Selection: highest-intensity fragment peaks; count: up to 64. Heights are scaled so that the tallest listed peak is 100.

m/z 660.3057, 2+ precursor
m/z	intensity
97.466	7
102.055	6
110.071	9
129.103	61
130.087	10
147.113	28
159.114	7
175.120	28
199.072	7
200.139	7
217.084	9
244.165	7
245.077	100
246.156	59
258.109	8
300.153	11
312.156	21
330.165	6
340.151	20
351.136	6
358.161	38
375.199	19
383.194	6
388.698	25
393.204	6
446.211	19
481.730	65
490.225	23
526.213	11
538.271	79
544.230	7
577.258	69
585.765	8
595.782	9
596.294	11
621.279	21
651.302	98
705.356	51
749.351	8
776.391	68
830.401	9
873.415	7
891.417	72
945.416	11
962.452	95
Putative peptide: EDIADAKSDEAR, 99%
Modified residues: none
Chemical formula: C52H86N16O24
Precursor error: -2.5 ppm
Backbone bonds with an ion: 11 of 11
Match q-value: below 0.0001
From protein: ATP synthase epsilon chain (atpC, A0ABX6EJM9)
Position in protein: 103-114
Neutral mass: 1318.597 Da
Order not shown by the fragments: none
Ions assigned: [(102.055, "a1"), (175.120, "y1"), (200.139, "int(AK)"), (217.084, "a2"), (245.077, "b2"), (246.156, "y2"), (258.109, "int(ADA)"), (300.153, "int(DIA)"), (330.165, "a3"), (340.151, "b3-H2O"), (358.161, "b3"), (375.199, "y3"), (388.698, "y7^2"), (446.211, "y8^2"), (481.730, "y9^2"), (490.225, "y4"), (526.213, "b5-H2O"), (538.271, "y10^2"), (544.230, "b5"), (577.258, "y5"), (595.782, "y11^2"), (651.302, "precursor-H2O^2"), (705.356, "y6"), (776.391, "y7"), (873.415, "y8-H2O"), (891.417, "y8"), (945.416, "b9"), (962.452, "y9")]

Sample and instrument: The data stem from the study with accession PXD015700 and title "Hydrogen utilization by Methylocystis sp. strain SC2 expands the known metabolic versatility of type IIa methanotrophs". Sample organism: Methylocystis hydrogenophila. The digesting enzyme was trypsin. The data come from Q Exactive.